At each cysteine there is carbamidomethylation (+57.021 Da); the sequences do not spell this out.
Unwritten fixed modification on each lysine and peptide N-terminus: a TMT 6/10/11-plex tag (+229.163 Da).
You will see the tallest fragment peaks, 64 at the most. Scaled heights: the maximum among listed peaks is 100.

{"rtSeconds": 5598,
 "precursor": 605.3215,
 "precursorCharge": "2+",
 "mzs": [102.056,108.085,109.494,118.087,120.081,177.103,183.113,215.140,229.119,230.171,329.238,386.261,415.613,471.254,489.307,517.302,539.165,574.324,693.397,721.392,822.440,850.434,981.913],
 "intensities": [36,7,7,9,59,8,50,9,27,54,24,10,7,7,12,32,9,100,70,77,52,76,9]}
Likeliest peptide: VGMGFELEV
Estimated probability: 99%
Formula: C52[13C]4H89N10[15N]O16S | Error: -2.4 ppm | Intensity explained: 85% | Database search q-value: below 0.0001 | Residues the ladder does not order: L7-E8
Fragment annotation: {"y1+ +V": 118.087, "b1+ +V": 329.238, "b2+ +G": 386.261, "b3+ +M": 517.302, "b4+ +G": 574.324, "b5+ +F": 721.392, "b6+ +E": 850.434, "y2-H2O+": 229.119, "a3+": 489.307, "a5+": 693.397, "a6+": 822.440, "Imm-E": 102.056, "Imm-F": 120.081, "whole tag": 230.171}

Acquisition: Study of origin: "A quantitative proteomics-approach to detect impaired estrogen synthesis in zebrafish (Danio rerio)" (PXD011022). Organism of origin: Danio rerio. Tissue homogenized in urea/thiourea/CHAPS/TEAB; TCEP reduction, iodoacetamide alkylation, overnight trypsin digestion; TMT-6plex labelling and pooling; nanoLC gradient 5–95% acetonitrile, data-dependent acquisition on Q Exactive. Recorded for this sample: material: testis; time: 21 days exposure. Protease for the digest: trypsin. The measurements were made on Q Exactive.